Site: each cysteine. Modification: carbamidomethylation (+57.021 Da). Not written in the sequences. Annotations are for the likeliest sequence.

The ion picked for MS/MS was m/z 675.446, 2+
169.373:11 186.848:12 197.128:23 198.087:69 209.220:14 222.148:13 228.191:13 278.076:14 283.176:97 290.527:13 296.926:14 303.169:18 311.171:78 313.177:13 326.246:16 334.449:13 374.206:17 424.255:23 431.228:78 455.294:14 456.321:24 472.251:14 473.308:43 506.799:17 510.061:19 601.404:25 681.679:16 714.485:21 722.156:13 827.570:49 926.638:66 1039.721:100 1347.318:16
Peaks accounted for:
198.087: b(2)
283.176: a(3)
311.171: b(3)
326.246: int IIV
424.255: b(4)
455.294: y(4)-H2O
473.308: y(4)
601.404: y(5)
714.485: y(6)
827.570: y(7)
926.638: y(8)
1039.721: y(9)
Proposed peptide: (+26)-NGIIVIIKPTKK [85%]
Modified residues: an acetaldehyde adduct on the N-terminus; Calculated monoisotopic mass: 1348.8806 Da; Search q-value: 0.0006; Source protein: Biopolymer transporter ExbD (Fjoh_0491, A5FMP2); Location: 135-146; Species: Flavobacterium johnsoniae; Measured neutral mass: 1348.877 Da

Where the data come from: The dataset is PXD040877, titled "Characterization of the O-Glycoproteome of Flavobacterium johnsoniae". The sample is from Flavobacterium johnsoniae UW101. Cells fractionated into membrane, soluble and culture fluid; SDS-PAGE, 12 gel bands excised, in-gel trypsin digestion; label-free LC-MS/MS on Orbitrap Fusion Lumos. Conditions of this sample: strain: UW101; extract: SDS-PAGE gel bands, trypsin digest. Protein cleavage by trypsin. Instrument of acquisition: Orbitrap Fusion Lumos.